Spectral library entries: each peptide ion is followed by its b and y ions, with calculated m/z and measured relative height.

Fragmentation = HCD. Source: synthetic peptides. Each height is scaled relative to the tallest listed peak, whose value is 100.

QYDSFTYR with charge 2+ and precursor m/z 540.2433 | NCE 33
```text
175.119 [36.8] y1
292.129 [2.9] b2
293.653 [1.3] y4 2+
338.182 [20.4] y2
407.156 [1.7] b3
439.230 [52.1] y3
476.214 [1.6] y7 2+
586.298 [42.4] y4
673.330 [66.7] y5
788.357 [100.0] y6
951.421 [16.7] y7
```

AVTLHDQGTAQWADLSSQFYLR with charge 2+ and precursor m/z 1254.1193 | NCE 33
```text
171.113 [25.1] b2
175.119 [40.6] y1
272.160 [57.9] b3
288.203 [10.4] y2
385.245 [6.3] b4
451.266 [18.3] y3
522.303 [30.9] b5
598.335 [16.1] y4
637.330 [47.1] b6
726.393 [8.0] y5
765.389 [19.4] b7
813.425 [25.4] y6
822.410 [15.0] b8
900.457 [37.3] y7
923.458 [9.7] b9
994.495 [19.7] b10
1013.541 [100.0] y8
1062.001 [37.6] y18 2+
1118.543 [5.4] y19 2+
1122.554 [19.8] b11
1128.568 [36.6] y9
1199.605 [67.5] y10
1308.633 [8.2] b12
1379.670 [5.0] b13
1385.685 [63.8] y11
1494.697 [9.4] b14
1513.743 [35.4] y12
1584.781 [33.9] y13
1607.781 [6.5] b15
1685.828 [17.9] y14
1742.850 [47.9] y15
1870.908 [29.1] y16
1985.935 [40.7] y17
```

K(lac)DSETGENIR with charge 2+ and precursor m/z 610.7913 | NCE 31
```text
175.119 [18.2] y1
288.203 [5.2] y2
316.150 [61.7] b2
345.182 [0.3] y6 2+
402.246 [12.5] y3
403.182 [28.9] b3
467.193 [0.2] b8 2+
510.733 [0.1] y9 2+
531.289 [5.7] y4
532.225 [5.4] b4
588.310 [40.7] y5
633.273 [1.5] b5
689.358 [65.4] y6
690.294 [0.4] b6
818.400 [24.8] y7
819.337 [0.4] b7
905.432 [100.0] y8
933.380 [0.5] b8
1020.459 [53.1] y9
```

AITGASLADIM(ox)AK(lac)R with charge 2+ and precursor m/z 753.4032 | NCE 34
```text
175.119 [33.3] y1
185.128 [45.0] b2
286.176 [12.7] b3
343.198 [14.9] b4
375.235 [7.1] y2
414.235 [9.7] b5
446.272 [16.5] y3
446.731 [2.6] y7 2+
501.267 [9.8] b6
593.308 [19.0] y4
706.392 [34.5] y5
821.419 [49.7] y6
892.456 [100.0] y7
1005.540 [37.8] y8
1092.572 [65.6] y9
1163.609 [15.5] y10
1220.630 [28.7] y11
1321.678 [27.7] y12
```